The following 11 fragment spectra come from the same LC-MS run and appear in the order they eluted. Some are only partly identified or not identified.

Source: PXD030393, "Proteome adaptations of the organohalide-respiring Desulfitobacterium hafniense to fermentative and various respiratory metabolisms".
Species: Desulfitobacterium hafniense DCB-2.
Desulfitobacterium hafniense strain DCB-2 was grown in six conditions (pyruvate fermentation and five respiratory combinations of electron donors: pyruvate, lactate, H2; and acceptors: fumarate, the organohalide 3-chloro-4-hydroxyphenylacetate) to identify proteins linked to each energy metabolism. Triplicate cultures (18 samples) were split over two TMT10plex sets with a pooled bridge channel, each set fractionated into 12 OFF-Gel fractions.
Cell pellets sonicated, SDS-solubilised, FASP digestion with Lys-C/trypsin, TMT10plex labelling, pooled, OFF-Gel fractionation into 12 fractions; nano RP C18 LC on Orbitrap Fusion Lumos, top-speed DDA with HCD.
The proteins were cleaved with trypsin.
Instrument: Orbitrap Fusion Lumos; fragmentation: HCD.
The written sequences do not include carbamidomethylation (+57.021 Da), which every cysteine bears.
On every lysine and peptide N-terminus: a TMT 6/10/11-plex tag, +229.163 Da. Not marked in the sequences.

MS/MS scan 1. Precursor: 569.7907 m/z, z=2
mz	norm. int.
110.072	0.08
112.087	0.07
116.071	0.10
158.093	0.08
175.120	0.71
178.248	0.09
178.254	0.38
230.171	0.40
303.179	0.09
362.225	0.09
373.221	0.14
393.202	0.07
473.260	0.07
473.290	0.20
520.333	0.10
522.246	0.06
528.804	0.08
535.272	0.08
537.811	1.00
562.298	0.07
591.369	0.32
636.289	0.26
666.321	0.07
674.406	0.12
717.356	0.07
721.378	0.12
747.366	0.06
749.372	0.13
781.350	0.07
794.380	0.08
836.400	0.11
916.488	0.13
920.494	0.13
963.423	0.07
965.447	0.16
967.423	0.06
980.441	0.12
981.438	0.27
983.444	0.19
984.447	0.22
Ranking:
1) DW(kyn)ATEQR | 90%
Cleavages seen: 4 of 6; Protein: Pyruvate phosphate dikinase PEP/pyruvate-binding (Dhaf_1046, B8FZN2); Neutral mass: 1137.567 Da
Ion assignments:
y1: 175.120
y2: 303.179
y6: 794.380
b2: 535.272
b5: 836.400
y1-NH3: 158.093
immonium R-NH3: 112.087
intact tag: 230.171

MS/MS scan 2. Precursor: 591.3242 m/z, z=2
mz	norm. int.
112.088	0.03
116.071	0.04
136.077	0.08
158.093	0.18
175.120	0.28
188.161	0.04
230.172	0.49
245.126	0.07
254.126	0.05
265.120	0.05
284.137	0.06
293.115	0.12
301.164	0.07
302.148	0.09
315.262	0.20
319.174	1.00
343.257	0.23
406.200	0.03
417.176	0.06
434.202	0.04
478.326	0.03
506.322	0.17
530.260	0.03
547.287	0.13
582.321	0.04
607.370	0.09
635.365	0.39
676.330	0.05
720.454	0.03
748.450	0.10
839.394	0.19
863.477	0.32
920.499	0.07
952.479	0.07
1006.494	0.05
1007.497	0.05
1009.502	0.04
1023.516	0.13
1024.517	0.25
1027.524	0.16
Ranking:
1) IYELDGSR | 99%
Cleavages seen: 7 of 7; Protein: Glycine betaine methyltransferase (mtgB, Q24SP7); Neutral mass: 1180.634 Da
Ion assignments:
y1: 175.120
y3: 319.174
y4: 434.202
y5: 547.287
y6: 676.330
y7: 839.394
b1: 343.257
b2: 506.322
b3: 635.365
b4: 748.450
b5: 863.477
b6: 920.499
y1-NH3: 158.093
y2-NH3: 245.126
y3-H2O: 301.164
y3-NH3: 302.148
y4-NH3: 417.176
y5-NH3: 530.260
a1: 315.262
a2: 478.326
a3: 607.370
a4: 720.454
precursor-H2O²⁺: 582.321
internal YE-CO: 265.120
internal YE: 293.115
internal YEL: 406.200
immonium R-NH3: 112.088
immonium Y: 136.077
intact tag: 230.172

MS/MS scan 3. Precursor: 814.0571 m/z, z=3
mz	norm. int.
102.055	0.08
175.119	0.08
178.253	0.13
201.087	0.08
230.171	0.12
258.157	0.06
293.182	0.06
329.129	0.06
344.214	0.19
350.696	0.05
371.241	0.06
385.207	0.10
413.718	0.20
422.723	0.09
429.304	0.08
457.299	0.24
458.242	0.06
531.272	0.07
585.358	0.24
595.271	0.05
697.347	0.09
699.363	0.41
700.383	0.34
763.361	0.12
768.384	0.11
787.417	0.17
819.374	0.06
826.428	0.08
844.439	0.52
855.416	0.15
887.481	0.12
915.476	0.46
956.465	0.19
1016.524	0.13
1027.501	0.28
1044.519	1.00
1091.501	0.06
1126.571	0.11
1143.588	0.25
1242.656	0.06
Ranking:
1) NIQDSGAEVVATSCP(ox)ACIM(ox)R | 25%
Neutral mass: 2439.149 Da
Ion assignments:
y1: 175.119
y4: 595.271
b1: 344.214
b2: 457.299
b3: 585.358
b4: 700.383
b5: 787.417
b6: 844.439
b7: 915.476
b8: 1044.519
b9: 1143.588
b10: 1242.656
y2-CH4SO: 258.157
y3-CH4SO: 371.241
y4-CH4SO: 531.272
b6-H2O: 826.428
b8-NH3: 1027.501
b9-NH3: 1126.571
a2: 429.304
a7: 887.481
a8: 1016.524
internal AE: 201.087
immonium E: 102.055
intact tag: 230.171

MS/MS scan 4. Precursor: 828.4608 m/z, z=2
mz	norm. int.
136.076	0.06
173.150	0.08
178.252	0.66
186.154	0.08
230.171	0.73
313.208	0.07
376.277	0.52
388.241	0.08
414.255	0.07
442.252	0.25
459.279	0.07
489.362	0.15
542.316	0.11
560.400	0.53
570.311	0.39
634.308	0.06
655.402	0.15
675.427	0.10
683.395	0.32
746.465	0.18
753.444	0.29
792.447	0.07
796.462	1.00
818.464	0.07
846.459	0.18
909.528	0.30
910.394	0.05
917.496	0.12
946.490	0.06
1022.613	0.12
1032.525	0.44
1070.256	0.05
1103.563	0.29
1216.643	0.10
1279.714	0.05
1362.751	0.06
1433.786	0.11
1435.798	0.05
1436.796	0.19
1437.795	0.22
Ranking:
1) M(ox)EQIYADAIK | 99%
Cleavages seen: 8 of 9; Protein: CO-methylating acetyl-CoA synthase (Dhaf_2797, B8FXA2); Neutral mass: 1654.907 Da
Ion assignments:
y1: 376.277
y2: 489.362
y3: 560.400
y4: 675.427
y5: 746.465
y6: 909.528
y7: 1022.613
y9: 1279.714
b3: 634.308
b2-CH4SO: 442.252
b3-CH4SO: 570.311
b4-CH4SO: 683.395
b5-CH4SO: 846.459
b6-CH4SO: 917.496
b7-CH4SO: 1032.525
b8-CH4SO: 1103.563
b9-CH4SO: 1216.643
precursor-CH4SO²⁺: 796.462
immonium Y: 136.076
intact tag: 230.171

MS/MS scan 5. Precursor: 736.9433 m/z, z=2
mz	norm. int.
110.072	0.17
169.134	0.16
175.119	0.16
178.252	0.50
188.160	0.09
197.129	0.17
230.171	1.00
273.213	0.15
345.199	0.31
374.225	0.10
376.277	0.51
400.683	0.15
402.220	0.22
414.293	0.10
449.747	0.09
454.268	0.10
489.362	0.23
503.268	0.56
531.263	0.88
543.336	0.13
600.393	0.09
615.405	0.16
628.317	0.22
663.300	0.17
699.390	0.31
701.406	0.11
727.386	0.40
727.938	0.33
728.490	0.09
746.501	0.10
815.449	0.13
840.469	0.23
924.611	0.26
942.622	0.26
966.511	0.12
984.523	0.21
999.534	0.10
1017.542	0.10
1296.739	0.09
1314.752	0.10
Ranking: no confident match
Neutral mass: 1471.872 Da

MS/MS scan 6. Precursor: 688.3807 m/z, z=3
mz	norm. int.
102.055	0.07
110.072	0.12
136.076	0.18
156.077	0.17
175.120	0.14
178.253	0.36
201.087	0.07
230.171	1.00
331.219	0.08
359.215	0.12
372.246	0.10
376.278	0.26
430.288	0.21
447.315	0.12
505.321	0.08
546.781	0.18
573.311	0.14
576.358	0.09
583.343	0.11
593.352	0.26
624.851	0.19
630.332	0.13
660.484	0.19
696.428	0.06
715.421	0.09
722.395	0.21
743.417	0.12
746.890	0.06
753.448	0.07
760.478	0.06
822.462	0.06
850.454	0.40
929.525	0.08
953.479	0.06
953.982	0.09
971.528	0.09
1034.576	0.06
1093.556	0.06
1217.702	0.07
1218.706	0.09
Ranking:
1) AAPNLGAN(deam)GSGYALAEK | 90%
Cleavages seen: 8 of 16; Protein: HI0933 family protein (Dhaf_4030, B8FT24); Neutral mass: 2062.120 Da
Ion assignments:
y1: 376.278
y2: 505.321
y3: 576.358
y5: 760.478
b2: 372.246
b4: 583.343
b5: 696.428
b6: 753.448
immonium E: 102.055
immonium Y: 136.076
intact tag: 230.171

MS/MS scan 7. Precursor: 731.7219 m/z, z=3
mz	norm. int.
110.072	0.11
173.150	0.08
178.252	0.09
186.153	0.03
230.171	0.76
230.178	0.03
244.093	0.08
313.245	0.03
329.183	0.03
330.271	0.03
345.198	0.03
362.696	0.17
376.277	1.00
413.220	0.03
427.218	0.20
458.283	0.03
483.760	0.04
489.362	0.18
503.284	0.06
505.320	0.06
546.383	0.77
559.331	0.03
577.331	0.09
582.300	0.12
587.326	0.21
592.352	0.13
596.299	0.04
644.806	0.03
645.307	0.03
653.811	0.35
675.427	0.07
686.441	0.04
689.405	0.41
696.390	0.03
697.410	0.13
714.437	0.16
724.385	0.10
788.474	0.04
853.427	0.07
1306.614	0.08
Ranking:
1) DLEHELN(-nh3)GADVVPSEK | 70%
Neutral mass: 2192.144 Da
Ion assignments:
y1: 376.277
y2: 505.320
y3: 592.352
y4: 689.405
y5: 788.474
b1: 345.198
b2: 458.283
b3: 587.326
b4: 724.385
b4²⁺: 362.696
b5: 853.427
b5²⁺: 427.218
b6²⁺: 483.760
b9²⁺: 596.299
b10: 1306.614
b10²⁺: 653.811
b10-H2O²⁺: 644.806
a3: 559.331
a4: 696.390
internal GAD: 244.093
immonium H: 110.072
intact tag: 230.171
b10-H2O²⁺ iso1: 645.307

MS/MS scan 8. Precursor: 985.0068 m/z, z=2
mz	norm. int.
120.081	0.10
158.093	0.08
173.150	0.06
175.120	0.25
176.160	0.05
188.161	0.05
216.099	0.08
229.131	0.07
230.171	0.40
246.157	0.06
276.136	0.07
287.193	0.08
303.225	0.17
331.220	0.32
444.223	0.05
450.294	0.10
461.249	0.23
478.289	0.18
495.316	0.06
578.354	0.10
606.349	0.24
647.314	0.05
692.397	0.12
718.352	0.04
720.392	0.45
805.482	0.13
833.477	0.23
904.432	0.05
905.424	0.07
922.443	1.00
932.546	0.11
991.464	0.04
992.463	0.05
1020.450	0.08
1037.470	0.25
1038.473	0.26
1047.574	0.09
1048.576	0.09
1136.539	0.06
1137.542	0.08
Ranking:
1) TFQNLVN(deam)GFAGESQAR | 99%
Cleavages seen: 12 of 15; Protein: Rubrerythrin (Dhaf_0382, B8G1S6); Neutral mass: 1967.999 Da
Ion assignments:
y1: 175.120
y2: 246.157
y4: 461.249
y6: 647.314
y7: 718.352
y9: 922.443
y10: 1037.470
y11: 1136.539
b1: 331.220
b2: 478.289
b3: 606.349
b4: 720.392
b5: 833.477
b6: 932.546
b7: 1047.574
y1-NH3: 158.093
y2-NH3: 229.131
y4-NH3: 444.223
y9-H2O: 904.432
y9-NH3: 905.424
y10-NH3: 1020.450
a1: 303.225
a2: 450.294
a3: 578.354
a4: 692.397
a5: 805.482
internal SQ: 216.099
internal FQ: 276.136
immonium F: 120.081
intact tag: 230.171
y10 iso1: 1038.473
b7 iso1: 1048.576
y11 iso1: 1137.542

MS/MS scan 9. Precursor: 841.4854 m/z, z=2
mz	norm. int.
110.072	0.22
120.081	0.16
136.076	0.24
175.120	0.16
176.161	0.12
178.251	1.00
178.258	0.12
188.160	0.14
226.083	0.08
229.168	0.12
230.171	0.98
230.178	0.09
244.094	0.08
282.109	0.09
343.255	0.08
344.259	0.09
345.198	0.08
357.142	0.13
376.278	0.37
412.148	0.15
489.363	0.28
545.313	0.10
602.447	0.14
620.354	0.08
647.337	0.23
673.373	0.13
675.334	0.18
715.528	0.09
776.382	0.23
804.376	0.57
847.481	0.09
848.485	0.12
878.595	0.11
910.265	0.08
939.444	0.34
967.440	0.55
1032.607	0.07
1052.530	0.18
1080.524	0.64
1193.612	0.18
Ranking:
1) YD(-h2o)GQEYLILK | 85%
Cleavages seen: 6 of 9; Protein: Co-chaperonin GroES (groES, B8FNT6); Neutral mass: 1680.956 Da
Ion assignments:
y1: 376.278
y2: 489.363
y3: 602.447
y4: 715.528
y5: 878.595
b4: 675.334
b5: 804.376
b6: 967.440
b7: 1080.524
b8: 1193.612
a4: 647.337
a5: 776.382
a6: 939.444
a7: 1052.530
internal D(-h2o)GQE: 412.148
immonium Y: 136.076
intact tag: 230.171

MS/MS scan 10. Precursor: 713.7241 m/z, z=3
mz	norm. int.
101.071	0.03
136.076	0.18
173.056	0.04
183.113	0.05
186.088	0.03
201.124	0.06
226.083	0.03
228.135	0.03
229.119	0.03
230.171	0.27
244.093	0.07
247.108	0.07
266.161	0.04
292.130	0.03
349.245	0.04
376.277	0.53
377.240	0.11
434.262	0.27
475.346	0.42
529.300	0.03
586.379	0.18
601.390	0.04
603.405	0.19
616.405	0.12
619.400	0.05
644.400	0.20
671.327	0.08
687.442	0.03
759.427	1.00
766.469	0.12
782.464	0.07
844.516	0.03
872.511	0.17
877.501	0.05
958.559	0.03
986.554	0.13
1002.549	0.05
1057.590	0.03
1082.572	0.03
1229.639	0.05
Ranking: no reliable match
Neutral mass: 2138.150 Da

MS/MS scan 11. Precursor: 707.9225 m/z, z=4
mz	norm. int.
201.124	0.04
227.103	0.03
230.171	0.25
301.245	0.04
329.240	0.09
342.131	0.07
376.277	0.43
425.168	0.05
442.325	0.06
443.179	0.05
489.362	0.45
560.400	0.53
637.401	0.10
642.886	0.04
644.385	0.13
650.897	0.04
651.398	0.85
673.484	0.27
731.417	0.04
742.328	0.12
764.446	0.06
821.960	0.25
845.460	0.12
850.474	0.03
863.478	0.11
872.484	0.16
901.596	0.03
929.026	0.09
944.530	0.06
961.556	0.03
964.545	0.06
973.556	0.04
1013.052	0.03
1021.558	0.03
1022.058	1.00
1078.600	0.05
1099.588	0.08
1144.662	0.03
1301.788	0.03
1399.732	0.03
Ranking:
1) VISDSNVKPEDTLADILALK | 99%
Cleavages seen: 17 of 19; Protein: IMP dehydrogenase (Dhaf_3214, B8G1I1); Neutral mass: 2827.661 Da
Ion assignments:
y1: 376.277
y2: 489.362
y3: 560.400
y4: 673.484
y6: 901.596
b1: 329.240
b2: 442.325
b4: 644.385
b5: 731.417
b6: 845.460
b7: 944.530
b8: 1301.788
b8²⁺: 651.398
b10²⁺: 764.446
b11²⁺: 821.960
b12²⁺: 872.484
b13²⁺: 929.026
b14²⁺: 964.545
b15²⁺: 1022.058
b16²⁺: 1078.600
b8-NH3²⁺: 642.886
b12-H2O²⁺: 863.478
b15-H2O²⁺: 1013.052
a1: 301.245
internal IS: 201.124
internal PE: 227.103
internal PED: 342.131
internal PEDT: 443.179
intact tag: 230.171